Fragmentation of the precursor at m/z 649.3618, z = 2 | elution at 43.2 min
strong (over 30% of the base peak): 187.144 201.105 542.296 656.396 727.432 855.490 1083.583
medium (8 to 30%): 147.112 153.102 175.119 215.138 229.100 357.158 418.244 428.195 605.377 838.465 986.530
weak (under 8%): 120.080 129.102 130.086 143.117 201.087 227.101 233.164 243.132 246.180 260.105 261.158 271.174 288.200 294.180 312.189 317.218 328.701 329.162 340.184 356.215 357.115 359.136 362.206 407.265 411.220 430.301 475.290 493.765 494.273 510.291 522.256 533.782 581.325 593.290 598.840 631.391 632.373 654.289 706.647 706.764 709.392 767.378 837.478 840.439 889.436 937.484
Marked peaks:
147.112  y1 +K
246.180  y2 +V
317.218  y3 +A
430.301  y4 +L
656.396  y6 +PE
328.701  y6^2
727.432  y7 +A
855.490  y8 +Q
986.530  y9 +M
493.765  y9^2
1083.583  y10 +P
542.296  y10^2
598.840  y11^2 +L
215.138  b2 +TL
312.189  b3 +P
129.102  y1-H2O
130.086  y1-NH3
837.478  y8-H2O
838.465  y8-NH3
533.782  y10-NH3^2
294.180  b3-H2O
187.144  a2
201.105  internal PM-CO
227.101  internal PE
229.100  internal PM
243.132  internal EL
260.105  internal MQ
340.184  internal PEL
357.158  internal PMQ
411.220  internal APEL
428.195  internal PMQA
510.291  internal PELAV
654.289  internal PMQAPE
Ranking: {"TLPMQAPELAVK": "confident"}
Modifications: none
Calculated monoisotopic mass: 1296.7112 Da
Precursor mass error: -1.6 ppm
From protein: 2-amino-3-carboxymuconate-6-semialdehyde decarboxylase (ACMSD, Q8TDX5)
Residues: 116-127
Taxon: Homo sapiens
Measured neutral mass: 1296.709 Da
Stretches of unproven order: P7-E8

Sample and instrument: Source species: Homo sapiens. Precursor fragmentation: HCD.